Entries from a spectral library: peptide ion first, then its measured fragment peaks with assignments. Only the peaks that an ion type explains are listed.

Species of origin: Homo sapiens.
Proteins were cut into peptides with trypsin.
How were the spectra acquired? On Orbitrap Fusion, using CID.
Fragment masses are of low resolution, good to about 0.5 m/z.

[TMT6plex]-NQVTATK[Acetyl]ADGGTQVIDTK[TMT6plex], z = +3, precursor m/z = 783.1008
1. (376.37;0.173) y1+
2. (477.22;0.116) y2+
3. (571.40;0.057) b3+
4. (574.34;0.085) y9++ or y3-H2O+
5. (592.31;0.232) y3+
6. (631.94;0.030) y10++
7. (657.77;0.080) b11++
8. (672.39;0.036) b4+
9. (687.55;0.114) y4-H2O+
10. (699.43;0.108) b12-H2O++
11. (705.49;0.409) y4+
12. (708.37;0.111) b12++
13. (743.41;0.131) b5+
14. (804.33;0.166) y5+
15. (812.94;0.213) b14-H2O++
16. (822.06;1.000) b14++
17. (844.43;0.040) b6+
18. (869.66;0.115) b15-H2O++
19. (878.46;0.312) b15++
20. (932.69;0.065) y6+
21. (935.98;0.051) b16++
22. (986.74;0.513) b17++
23. (1014.63;0.087) b7+
24. (1085.82;0.071) b8+
25. (1200.72;0.055) b9+
Estimated confidence: almost certain, 99%

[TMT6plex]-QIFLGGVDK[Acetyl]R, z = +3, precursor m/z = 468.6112
1. (280.35;0.113) y4++
2. (308.86;0.273) y5++
3. (337.38;0.663) y6++
4. (344.99;0.193) y2+
5. (358.32;0.137) b1+
6. (393.83;0.349) y7++
7. (394.79;0.744) b5++
8. (423.56;0.447) b6++
9. (442.18;0.049) y3-H2O+
10. (460.06;1.000) y3+
11. (462.64;0.102) parent-H2O+++
12. (559.23;0.170) y4+
13. (560.24;0.043) y4+ isotope
14. (616.15;0.413) y5+
15. (617.31;0.146) y5+ isotope
16. (618.37;0.651) b3+
17. (619.49;0.088) b3+ isotope
18. (673.51;0.776) y6+
19. (731.40;0.365) b4+
20. (732.47;0.090) b4+ isotope
21. (786.39;0.095) y7+
22. (788.49;0.148) b5+
23. (789.52;0.039) b5+ isotope
24. (845.40;0.231) b6+
25. (846.54;0.083) b6+ isotope
Estimated confidence: almost certain, 99%

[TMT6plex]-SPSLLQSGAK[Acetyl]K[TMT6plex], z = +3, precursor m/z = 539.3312
1. (309.34;0.146) y3++
2. (337.78;0.253) y4++
3. (364.28;0.409) b5++
4. (376.22;1.000) y1+
5. (377.18;0.114) y1+ isotope
6. (381.29;0.423) y5++
7. (414.24;0.132) b2+
8. (428.37;0.217) b6++
9. (445.40;0.201) y6++
10. (462.66;0.221) b7-H2O++
11. (471.81;0.411) b7++
12. (491.17;0.455) b8-H2O++
13. (500.25;0.390) b8++
14. (501.76;0.096) y7++
15. (526.76;0.684) b9-H2O++
16. (546.36;0.333) y2+
17. (547.33;0.123) y2+ isotope
18. (614.36;0.168) b4+
19. (617.26;0.200) y3+
20. (620.92;0.815) b10++
21. (674.43;0.322) y4+
22. (727.52;0.149) b5+
23. (761.48;0.143) y5+
24. (855.63;0.219) b6+
25. (942.35;0.091) b7+
Estimated confidence: almost certain, 99%